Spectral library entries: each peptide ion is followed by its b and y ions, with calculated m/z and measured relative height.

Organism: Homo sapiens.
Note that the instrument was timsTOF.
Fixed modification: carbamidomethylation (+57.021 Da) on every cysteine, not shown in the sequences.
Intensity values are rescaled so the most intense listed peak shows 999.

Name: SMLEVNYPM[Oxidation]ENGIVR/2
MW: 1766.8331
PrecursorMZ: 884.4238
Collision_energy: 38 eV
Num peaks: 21
219.080 535 b2+
332.164 407 b3+
444.293 682 y4+
461.206 440 b4+
558.336 336 y5+
560.275 729 b5+
674.318 166 b6+
687.378 270 y6+
834.414 185 y7+
837.381 814 b7+
931.467 999 y8+
1081.469 170 b9+
1094.530 402 y9+
1208.573 459 y10+
1210.512 156 b10+
1307.641 156 y11+
1324.555 199 b11+
1436.684 156 y12+
1494.660 308 b13+
1549.768 455 y13+
1593.729 137 b14+

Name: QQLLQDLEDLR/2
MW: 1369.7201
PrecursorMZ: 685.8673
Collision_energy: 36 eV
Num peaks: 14
257.124 223 b2+
288.203 317 y2+
370.208 341 b3+
403.230 686 y3+
483.293 305 b4+
532.273 227 y4+
645.357 398 y5+
726.378 240 b6+
760.384 833 y6+
888.442 999 y7+
1001.526 370 y8+
1083.532 280 b9+
1114.610 366 y9+
1242.669 398 y10+

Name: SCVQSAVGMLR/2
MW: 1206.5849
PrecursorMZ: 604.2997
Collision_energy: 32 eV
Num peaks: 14
248.070 692 b2+
288.203 487 y2+
347.138 389 b3+
419.243 205 y3+
476.265 999 y4+
562.229 271 b5+
575.333 815 y5+
633.266 666 b6+
646.370 369 y6+
732.334 164 b7+
733.403 353 y7+
861.461 835 y8+
960.530 758 y9+
1033.480 256 b10+

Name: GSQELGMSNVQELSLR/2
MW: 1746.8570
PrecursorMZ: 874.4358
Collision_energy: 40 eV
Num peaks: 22
273.119 473 b3+
288.203 574 y2+
375.235 825 y3+
402.162 497 b4+
488.319 347 y4+
515.246 963 b5+
572.267 233 b6+
617.362 329 y5+
703.308 221 b7+
745.420 999 y6+
844.489 251 y7+
904.383 389 b9+
958.532 389 y8+
1003.451 437 b10+
1045.564 389 y9+
1176.604 371 y10+
1233.626 544 y11+
1260.552 263 b12+
1346.710 233 y12+
1373.637 233 b13+
1460.669 239 b14+
1475.752 245 y13+

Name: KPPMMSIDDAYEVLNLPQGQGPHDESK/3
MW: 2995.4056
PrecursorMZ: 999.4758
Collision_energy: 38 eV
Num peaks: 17
585.289 346 b5+
590.273 676 y11++
646.815 811 y12++
712.326 646 y6+
769.348 488 y7+
809.913 999 y15++
852.902 503 b15++
909.444 421 b16++
991.484 871 y18++
1015.459 503 b9+
1022.000 421 b18++
1050.511 721 b19++
1082.486 668 y10+
1086.496 413 b10+
1179.539 346 y11+
1260.107 811 b23++
1337.610 360 y24++

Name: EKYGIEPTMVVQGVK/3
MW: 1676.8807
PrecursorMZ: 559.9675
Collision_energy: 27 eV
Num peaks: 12
315.203 370 y6++
431.261 476 y4+
479.773 999 y9++
530.330 307 y5+
591.314 698 b5+
629.398 196 y6+
720.356 470 b6+
760.439 259 y7+
861.486 444 y8+
918.457 375 b8+
958.539 164 y9+
1247.634 285 b11+

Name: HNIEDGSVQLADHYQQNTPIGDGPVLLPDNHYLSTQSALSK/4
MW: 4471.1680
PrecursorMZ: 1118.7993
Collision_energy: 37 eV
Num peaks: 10
505.298 520 y5+
609.263 604 b5+
780.886 999 y14++
852.385 504 b8+
918.419 898 b16++
980.443 957 b9+
1020.542 730 y19++
1159.543 604 b21++
1211.634 420 y23++
1562.752 369 b29++

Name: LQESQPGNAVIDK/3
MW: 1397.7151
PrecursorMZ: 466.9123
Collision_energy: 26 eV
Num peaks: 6
262.140 913 y2+
375.224 999 y3+
471.256 554 y9++
474.292 628 y4+
659.372 394 y6+
925.437 354 b9+